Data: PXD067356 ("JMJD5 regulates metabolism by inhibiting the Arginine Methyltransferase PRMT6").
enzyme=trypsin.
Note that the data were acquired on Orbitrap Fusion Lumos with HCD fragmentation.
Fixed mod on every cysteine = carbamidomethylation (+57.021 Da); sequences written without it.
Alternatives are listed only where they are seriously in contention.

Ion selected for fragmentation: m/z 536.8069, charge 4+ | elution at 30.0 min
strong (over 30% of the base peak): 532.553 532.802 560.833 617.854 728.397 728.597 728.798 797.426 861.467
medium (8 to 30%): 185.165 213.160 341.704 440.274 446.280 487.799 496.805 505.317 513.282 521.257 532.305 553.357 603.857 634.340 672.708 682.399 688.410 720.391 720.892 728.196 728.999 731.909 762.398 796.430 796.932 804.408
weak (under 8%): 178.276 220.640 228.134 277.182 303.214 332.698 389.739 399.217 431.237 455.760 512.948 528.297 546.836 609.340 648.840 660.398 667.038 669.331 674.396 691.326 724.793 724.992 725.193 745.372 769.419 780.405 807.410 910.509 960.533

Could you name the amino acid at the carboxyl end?
It is lysine (K).

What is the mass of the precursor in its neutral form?
Subtract 1.00728 from the m/z and multiply the result by 4: 2143.198 Da.

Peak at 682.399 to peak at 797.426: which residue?
The step is 115.027; aspartate (D) has residue mass 115.027 and matches it.

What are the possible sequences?
#1 (pyro)-QGRRVVVITQNIDELHRK (confidence 99%)

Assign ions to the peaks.
303.214 is y2, 440.274 is y3, 220.640 is y3++, 553.357 is y4, 277.182 is y4++, 682.399 is y5, 341.704 is y5++, 797.426 is y6, 399.217 is y6++, 910.509 is y7, 455.760 is y7++, 389.739 is b7++, 446.280 is b8++, 496.805 is b9++, 560.833 is b10++, 617.854 is b11++, 674.396 is b12++, 731.909 is b13++, 796.430 is b14++, 332.698 is y5-H2O++, 780.405 is y6-NH3, 487.799 is b9-H2O++, 609.340 is b11-NH3++, 532.305 is p-H2O++++, 532.553 is p-NH3++++, 185.165 is int. VI-CO, 213.160 is int. VI, 228.134 is int. NI, 532.802 is p-NH3++++ 13C, 796.932 is b14++ 13C

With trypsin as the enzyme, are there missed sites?
Missed cleavage count: 3; located after R3, R4 and R17.

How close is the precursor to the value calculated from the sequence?
Referenced to the computed m/z of 536.8066, the error is +0.5 ppm.

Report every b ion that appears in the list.
b7, b8, b9, b10, b11, b12, b13 and b14.